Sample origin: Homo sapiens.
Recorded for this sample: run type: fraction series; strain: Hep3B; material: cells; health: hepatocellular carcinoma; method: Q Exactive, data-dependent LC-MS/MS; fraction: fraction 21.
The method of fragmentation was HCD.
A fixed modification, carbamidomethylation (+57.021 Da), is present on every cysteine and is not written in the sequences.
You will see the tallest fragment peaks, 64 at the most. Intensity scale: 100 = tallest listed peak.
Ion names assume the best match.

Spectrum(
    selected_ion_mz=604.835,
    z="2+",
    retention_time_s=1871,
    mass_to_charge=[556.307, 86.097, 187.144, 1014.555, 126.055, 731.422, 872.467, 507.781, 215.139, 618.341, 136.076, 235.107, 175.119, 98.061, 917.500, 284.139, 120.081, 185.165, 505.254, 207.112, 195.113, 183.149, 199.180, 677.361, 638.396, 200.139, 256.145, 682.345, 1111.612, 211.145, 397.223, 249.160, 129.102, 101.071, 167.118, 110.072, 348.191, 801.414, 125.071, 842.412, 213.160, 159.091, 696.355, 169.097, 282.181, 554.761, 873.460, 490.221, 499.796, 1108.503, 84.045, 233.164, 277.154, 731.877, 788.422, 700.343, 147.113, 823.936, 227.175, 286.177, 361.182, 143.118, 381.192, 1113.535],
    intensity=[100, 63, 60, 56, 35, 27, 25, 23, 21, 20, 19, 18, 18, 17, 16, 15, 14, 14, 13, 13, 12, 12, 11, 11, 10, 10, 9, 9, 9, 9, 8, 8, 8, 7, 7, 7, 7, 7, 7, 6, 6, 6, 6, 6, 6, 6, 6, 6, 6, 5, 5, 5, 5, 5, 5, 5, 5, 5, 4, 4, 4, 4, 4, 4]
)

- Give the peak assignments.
  y9++ (556.31), Imm-L/I (86.10), y8 (1014.56), y6 (731.42), y8++ (507.78), y5 (618.34), y1 (175.12), y7 (917.50), int(PW) (284.14), y4 (505.25), b2 (195.11), int(LI-CO) (199.18), int(PW-CO) (256.15), y9 (1111.61), int(PWL) (397.22), Imm-Q (101.07), a2 (167.12), Imm-W (159.09), Imm-Q-NH3 (84.05), int(LI) (227.18), int(PPW) (381.19)

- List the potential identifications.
  - PPPWLIAMQR (prob. 99%)

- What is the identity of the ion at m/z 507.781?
  m/z 507.781 is identified as y8++, representing the last 8 residues (PWLIAMQR), charge 2+.

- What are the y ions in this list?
  y1, y4, y5, y6, y7, y8 and y9.